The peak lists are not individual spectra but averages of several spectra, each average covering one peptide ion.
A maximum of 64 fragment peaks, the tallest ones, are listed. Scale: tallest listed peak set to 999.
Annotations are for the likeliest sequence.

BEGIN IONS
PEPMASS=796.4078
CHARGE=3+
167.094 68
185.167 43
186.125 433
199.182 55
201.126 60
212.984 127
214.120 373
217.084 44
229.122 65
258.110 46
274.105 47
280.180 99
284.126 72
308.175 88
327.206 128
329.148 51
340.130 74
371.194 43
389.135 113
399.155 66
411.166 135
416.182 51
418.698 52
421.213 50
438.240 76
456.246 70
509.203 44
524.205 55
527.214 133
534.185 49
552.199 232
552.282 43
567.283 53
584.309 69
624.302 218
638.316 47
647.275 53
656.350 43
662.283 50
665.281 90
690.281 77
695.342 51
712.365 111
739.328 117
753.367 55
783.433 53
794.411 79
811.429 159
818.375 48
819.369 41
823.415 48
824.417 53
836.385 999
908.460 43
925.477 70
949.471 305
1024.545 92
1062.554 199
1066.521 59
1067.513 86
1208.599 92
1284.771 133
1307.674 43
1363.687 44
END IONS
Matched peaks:
438.240: y3
567.283: y4
624.302: y5
739.328: y6
836.385: y7
418.698: y7^2+
949.471: y8
1062.554: y9
1363.687: y12
214.120: b2
327.206: b3
456.246: b4
584.309: b5
712.365: b7
811.429: b8
925.477: b9
1024.545: b10
421.213: y3-17
818.375: y7-18
819.369: y7-17
638.316: b6-17
695.342: b7-17
794.411: b8-17
908.460: b9-17
1208.599: b12-18
1307.674: b13-18
186.125: a2
783.433: a8
258.110: int(EQ)
329.148: int(EQA)
371.194: int(LEQ)
399.155: int(PDGE)
416.182: int(NVDS)
527.214: int(PDGEQ)
690.281: int(PDGEQY)
Suggested sequence: [Carbamidomethyl]-GVLEQAGVNVDSVILPDGEQYK
Match confidence: 99%
Modified residues: carbamidomethylation on the N-terminus; Elemental formula: C104H167N27O37; Monoisotopic mass: 2386.2016 Da; Intensity explained: 68%; Bond coverage: 15 of 21

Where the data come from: Sample species: Escherichia coli. The data were collected using HCD fragmentation.